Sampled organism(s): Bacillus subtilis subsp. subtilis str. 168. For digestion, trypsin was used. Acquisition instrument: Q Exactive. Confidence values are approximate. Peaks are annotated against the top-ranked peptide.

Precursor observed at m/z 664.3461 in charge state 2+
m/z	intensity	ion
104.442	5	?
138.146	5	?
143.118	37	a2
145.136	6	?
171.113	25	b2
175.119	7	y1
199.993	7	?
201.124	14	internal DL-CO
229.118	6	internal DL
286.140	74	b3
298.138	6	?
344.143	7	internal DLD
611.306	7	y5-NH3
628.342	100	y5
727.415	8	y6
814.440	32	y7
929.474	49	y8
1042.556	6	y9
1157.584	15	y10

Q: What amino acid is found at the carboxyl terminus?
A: It is arginine (R).

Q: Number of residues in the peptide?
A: 12 residues in total.

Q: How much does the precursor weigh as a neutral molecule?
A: Computed: 1326.678 Da. Method: (m/z − 1.00728) × 2.

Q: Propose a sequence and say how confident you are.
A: VADLDSVPENIR (near certain)